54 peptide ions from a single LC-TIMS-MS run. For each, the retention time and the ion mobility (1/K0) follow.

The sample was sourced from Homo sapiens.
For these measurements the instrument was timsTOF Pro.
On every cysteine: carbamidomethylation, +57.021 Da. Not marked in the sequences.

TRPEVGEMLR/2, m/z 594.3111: 32.8 min, 1/K0 0.914
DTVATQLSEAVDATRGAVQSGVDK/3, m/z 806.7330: 83.3 min, 1/K0 1.027
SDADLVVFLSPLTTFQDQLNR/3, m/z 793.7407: 107.5 min, 1/K0 0.932
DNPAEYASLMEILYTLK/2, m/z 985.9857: 107.8 min, 1/K0 1.249
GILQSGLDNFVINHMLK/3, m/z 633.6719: 87.5 min, 1/K0 0.917
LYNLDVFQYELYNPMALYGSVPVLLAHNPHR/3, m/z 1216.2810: 105.3 min, 1/K0 1.206
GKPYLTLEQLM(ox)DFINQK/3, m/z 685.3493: 83.7 min, 1/K0 0.874
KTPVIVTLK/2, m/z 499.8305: 34.7 min, 1/K0 0.855
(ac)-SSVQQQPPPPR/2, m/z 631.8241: 28.9 min, 1/K0 0.926
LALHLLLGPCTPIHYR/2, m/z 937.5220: 67.9 min, 1/K0 1.212
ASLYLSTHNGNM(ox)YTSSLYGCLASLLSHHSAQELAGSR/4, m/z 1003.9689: 91.1 min, 1/K0 1.103
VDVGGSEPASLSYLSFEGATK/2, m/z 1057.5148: 74.0 min, 1/K0 1.211
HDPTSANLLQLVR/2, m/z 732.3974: 60.2 min, 1/K0 1.020
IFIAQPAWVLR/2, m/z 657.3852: 79.5 min, 1/K0 0.971
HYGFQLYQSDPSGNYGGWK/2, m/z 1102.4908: 60.0 min, 1/K0 1.207
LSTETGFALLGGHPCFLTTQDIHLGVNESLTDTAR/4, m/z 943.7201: 89.2 min, 1/K0 1.152
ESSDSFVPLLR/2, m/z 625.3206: 66.9 min, 1/K0 0.924
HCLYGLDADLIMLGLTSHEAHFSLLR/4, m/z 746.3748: 97.2 min, 1/K0 0.990
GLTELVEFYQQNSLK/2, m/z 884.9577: 84.3 min, 1/K0 1.212
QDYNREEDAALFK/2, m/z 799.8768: 39.2 min, 1/K0 1.084
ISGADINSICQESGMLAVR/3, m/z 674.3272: 69.6 min, 1/K0 0.926
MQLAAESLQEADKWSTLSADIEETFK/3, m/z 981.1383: 96.8 min, 1/K0 1.040
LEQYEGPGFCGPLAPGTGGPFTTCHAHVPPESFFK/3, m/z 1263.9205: 78.0 min, 1/K0 1.145
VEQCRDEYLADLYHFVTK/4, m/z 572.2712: 74.2 min, 1/K0 0.832
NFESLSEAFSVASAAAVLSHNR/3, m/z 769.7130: 90.3 min, 1/K0 1.058
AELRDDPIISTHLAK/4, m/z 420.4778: 43.5 min, 1/K0 0.776
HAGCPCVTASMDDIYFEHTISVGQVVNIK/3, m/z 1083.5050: 78.3 min, 1/K0 1.141
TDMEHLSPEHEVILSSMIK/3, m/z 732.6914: 63.5 min, 1/K0 0.924
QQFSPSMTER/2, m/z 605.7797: 32.6 min, 1/K0 0.912
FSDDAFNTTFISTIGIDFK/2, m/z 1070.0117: 101.4 min, 1/K0 1.257
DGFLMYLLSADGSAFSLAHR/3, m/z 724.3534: 105.2 min, 1/K0 0.990
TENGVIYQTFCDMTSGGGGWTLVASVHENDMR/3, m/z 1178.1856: 95.5 min, 1/K0 1.122
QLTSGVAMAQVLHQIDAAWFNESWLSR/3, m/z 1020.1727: 107.2 min, 1/K0 1.072
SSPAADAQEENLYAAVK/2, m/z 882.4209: 49.1 min, 1/K0 1.145
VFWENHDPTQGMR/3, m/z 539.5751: 47.4 min, 1/K0 0.801
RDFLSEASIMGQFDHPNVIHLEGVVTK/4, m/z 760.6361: 81.8 min, 1/K0 0.971
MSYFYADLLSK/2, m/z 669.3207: 75.6 min, 1/K0 0.977
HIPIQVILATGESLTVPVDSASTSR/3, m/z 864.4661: 88.9 min, 1/K0 0.970
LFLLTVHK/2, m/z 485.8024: 51.1 min, 1/K0 0.856
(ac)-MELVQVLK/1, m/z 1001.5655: 93.7 min, 1/K0 1.189
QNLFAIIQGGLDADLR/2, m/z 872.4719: 100.5 min, 1/K0 1.114
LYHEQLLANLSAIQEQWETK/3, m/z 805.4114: 82.3 min, 1/K0 0.955
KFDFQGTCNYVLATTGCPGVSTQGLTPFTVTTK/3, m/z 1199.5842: 85.0 min, 1/K0 1.147
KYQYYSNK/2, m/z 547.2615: 7.5 min, 1/K0 0.864
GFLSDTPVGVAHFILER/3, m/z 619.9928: 88.9 min, 1/K0 0.915
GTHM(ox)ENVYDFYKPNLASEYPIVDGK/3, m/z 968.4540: 67.1 min, 1/K0 1.060
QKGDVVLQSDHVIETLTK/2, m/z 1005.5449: 54.3 min, 1/K0 1.197
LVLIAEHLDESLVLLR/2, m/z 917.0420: 90.4 min, 1/K0 1.204
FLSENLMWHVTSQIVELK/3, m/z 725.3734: 92.6 min, 1/K0 0.892
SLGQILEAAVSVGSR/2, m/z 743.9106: 85.8 min, 1/K0 1.010
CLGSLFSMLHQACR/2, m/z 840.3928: 72.0 min, 1/K0 1.148
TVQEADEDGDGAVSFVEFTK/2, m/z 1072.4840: 67.3 min, 1/K0 1.203
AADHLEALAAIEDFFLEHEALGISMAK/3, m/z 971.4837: 106.6 min, 1/K0 1.177
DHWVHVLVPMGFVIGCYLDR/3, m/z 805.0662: 98.6 min, 1/K0 0.938